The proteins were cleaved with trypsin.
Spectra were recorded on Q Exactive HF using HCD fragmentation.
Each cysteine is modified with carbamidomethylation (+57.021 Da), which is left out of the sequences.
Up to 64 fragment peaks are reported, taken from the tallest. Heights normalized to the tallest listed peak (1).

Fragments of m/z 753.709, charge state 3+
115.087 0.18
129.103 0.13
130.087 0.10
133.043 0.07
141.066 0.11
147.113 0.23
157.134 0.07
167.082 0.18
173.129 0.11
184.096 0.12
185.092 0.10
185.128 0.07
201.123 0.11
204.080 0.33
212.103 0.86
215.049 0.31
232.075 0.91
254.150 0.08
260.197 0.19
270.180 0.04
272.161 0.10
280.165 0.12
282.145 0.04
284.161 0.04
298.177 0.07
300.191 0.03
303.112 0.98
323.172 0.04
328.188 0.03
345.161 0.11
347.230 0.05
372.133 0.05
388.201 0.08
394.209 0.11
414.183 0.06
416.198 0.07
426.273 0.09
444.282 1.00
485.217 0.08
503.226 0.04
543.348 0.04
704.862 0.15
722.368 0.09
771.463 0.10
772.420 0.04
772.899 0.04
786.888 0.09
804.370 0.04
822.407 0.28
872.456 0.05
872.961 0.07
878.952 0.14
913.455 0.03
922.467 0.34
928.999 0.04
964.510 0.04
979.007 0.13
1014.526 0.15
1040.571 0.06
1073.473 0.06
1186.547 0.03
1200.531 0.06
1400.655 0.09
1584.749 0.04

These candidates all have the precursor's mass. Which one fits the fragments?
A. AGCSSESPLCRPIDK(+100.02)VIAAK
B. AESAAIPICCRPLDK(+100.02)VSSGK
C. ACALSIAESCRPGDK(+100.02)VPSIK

(C)

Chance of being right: 99%
Fragment annotation: 444.282 -> y4; 303.112 -> b3; 232.075 -> b2; 922.467 -> y16²⁺; 204.080 -> a2; 822.407 -> y14²⁺; 147.113 -> y1; 260.197 -> y2; 167.082 -> internal-PS-H2O; 1014.526 -> y18²⁺; 878.952 -> y15²⁺; 979.007 -> y17²⁺; 129.103 -> y1-H2O; 280.165 -> internal-PSI-H2O; 345.161 -> internal-CAL; 201.123 -> internal-LS; 173.129 -> internal-LS-CO; 130.087 -> y1-NH3; 185.092 -> internal-PS; 771.463 -> y6; 272.161 -> internal-ALS; 722.368 -> y12²⁺; 426.273 -> y4-H2O; 786.888 -> y13²⁺; 485.217 -> b5-H2O; 254.150 -> internal-ALS-H2O; 388.201 -> a4; 157.134 -> internal-AL-CO; 185.128 -> internal-AL; 416.198 -> b4; 133.043 -> immonium C(cam); 298.177 -> internal-PSI; 1040.571 -> y9; 347.230 -> y3; 503.226 -> b5; 543.348 -> y5; 284.161 -> internal-VPS; 328.188 -> internal-K(+100.02)V; 300.191 -> internal-K(+100.02)V-CO; 913.455 -> y16-H2O²⁺